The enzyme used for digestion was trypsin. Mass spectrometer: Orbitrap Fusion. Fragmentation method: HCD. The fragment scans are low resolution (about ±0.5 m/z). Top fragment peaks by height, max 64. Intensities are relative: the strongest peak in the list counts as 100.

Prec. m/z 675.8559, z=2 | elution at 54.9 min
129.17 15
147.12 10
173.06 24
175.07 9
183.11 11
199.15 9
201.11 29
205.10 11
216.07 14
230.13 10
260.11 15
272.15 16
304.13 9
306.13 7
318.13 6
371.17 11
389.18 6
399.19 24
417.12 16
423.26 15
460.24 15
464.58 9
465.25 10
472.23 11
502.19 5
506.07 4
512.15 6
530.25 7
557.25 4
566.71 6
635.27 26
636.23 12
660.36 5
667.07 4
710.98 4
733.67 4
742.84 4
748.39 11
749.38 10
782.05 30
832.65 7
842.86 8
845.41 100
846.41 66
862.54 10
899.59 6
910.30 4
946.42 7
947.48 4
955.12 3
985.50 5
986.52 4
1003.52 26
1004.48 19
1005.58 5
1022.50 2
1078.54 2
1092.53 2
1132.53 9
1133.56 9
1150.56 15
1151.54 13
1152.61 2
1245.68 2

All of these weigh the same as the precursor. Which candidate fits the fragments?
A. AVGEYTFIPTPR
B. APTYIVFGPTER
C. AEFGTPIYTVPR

C, i.e. AEFGTPIYTVPR.

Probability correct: 99%
Peaks accounted for:
- y7+, 845.41
- y7+ M+1, 846.41
- b2+, 201.11
- y9+, 1003.52
- y5+, 635.27
- a2+, 173.06
- y9+ M+1, 1004.48
- y2+, 272.15
- y10+, 1150.56
- y7++, 423.26
- y10+ M+1, 1151.54
- y5+ M+1, 636.23
- y4+, 472.23
- y3+, 371.17
- y6+, 748.39
- b2-H2O+, 183.11
- y10-NH3+, 1133.56
- y1+, 175.07
- y10-H2O+, 1132.53
- y8+, 946.42
- y10-H2O++, 566.71
- y9-H2O+, 985.50
- y9++, 502.19
- b5+, 506.07
- y8+ M+1, 947.48